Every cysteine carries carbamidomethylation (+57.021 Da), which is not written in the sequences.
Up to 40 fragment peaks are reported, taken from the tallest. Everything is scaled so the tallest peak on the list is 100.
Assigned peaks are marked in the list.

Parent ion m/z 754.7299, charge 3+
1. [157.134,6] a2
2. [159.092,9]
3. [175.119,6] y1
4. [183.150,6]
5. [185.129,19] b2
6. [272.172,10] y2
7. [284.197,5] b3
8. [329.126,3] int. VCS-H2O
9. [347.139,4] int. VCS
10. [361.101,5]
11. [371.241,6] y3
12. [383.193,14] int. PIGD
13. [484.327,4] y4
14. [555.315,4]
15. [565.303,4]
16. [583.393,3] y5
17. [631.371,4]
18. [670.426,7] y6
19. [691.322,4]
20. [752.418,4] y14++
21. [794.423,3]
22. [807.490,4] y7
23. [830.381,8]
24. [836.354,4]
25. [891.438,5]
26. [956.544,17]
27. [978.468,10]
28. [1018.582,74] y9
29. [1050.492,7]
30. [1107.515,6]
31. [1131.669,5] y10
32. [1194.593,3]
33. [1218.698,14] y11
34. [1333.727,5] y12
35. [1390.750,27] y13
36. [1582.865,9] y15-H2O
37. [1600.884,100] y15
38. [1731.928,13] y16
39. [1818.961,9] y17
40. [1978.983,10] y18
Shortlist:
  LAVCSMPIGDSLPNHSVIVPR: 99%
Molecular formula: C98H164N28O29S2; Theoretical neutral mass: 2261.1660 Da; Precursor error: +0.8 ppm; Cleavages seen: 18 of 20; Order not shown by the fragments: L1-A2, P13-N14

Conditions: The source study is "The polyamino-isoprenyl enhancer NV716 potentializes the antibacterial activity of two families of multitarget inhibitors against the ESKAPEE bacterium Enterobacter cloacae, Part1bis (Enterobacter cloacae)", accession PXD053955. The analysed material came from Enterobacter cloacae. Recorded for this sample: strain: ATCC 23355; material: cell lysate; extract: streptavidin enrichment of click-labelled proteins. The digestion used trypsin. MS used: Q Exactive Plus. Fragments with a clear isotope pattern were recalculated as singly charged ions.